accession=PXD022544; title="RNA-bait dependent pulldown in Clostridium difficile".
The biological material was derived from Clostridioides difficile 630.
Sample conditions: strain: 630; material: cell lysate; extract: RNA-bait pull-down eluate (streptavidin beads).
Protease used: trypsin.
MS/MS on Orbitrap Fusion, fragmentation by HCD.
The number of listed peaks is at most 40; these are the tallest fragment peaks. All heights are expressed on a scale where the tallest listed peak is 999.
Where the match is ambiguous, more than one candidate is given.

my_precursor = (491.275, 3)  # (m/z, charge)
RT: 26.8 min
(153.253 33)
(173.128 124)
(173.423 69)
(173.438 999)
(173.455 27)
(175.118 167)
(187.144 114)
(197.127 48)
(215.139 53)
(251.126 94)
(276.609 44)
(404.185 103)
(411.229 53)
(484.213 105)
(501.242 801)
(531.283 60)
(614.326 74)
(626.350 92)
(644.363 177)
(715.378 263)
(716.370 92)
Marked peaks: y1 +R at 175.118 | y3 +ND at 404.185 | y4 +P at 501.242 | y4 2+ at 251.126 | y5 +I at 614.326 | y6 +T at 715.378 | b5 at 531.283 | b6 +L at 644.363 | y4-NH3 at 484.213 | b6-H2O at 626.350 | TL-CO internal at 187.144 | TL-H2O internal at 197.127 | TL internal at 215.139
First choice: SKVDTLITIPNDR (secure, 99%)
Mods: none
Formula: C63H110N18O22
Backbone bonds with an ion: 7 of 12
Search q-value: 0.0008
Protein match: Cell division protein FtsZ (ftsZ, Q182X9)
Residues: 157-169
Protein's organism: Clostridioides difficile
Stretches of unproven order: S1-T5, N11-D12